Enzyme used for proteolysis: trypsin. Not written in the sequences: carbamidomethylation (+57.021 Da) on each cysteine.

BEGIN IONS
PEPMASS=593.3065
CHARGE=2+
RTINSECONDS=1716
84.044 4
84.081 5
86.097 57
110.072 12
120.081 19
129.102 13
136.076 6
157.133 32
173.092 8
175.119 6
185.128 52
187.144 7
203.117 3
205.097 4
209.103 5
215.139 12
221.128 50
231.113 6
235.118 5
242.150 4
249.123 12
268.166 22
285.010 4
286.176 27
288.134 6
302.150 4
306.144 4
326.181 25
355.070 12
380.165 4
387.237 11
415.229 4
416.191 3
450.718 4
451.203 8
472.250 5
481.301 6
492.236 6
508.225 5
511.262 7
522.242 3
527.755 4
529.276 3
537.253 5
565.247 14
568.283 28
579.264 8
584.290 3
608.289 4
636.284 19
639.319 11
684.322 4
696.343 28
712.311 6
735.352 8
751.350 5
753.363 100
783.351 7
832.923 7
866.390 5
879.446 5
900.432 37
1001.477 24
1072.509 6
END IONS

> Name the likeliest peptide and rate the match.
{"LATFGGAGGQHAV": "very strong"}

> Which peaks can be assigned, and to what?
ion	m/z
imm. Q-NH3	84.04
imm. L/I	86.10
imm. H	110.07
imm. F	120.08
a2	157.13
internal AT	173.09
b2	185.13
internal FG	205.10
internal HA	209.10
internal TF-CO	221.13
internal TF-H2O	231.11
internal TF	249.12
b3-H2O	268.17
b3	286.18
internal TFG-H2O	288.13
internal TFG	306.14
y3	326.18
internal GGQH	380.17
b4-H2O	415.23
y10^2	450.72
b5-H2O	472.25
y11-H2O^2	492.24
y5	511.26
y12-H2O^2	527.76
b6-H2O	529.28
y6	568.28
y7	639.32
y8	696.34
y9	753.36
y10	900.43
y11	1001.48
y12	1072.51

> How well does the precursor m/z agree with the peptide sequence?
Calculation gives m/z 593.3042, hence an error of +3.9 ppm.

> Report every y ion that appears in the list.
y3, y5, y6, y7, y8, y9, y10, y11 and y12.

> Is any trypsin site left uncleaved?
No, none.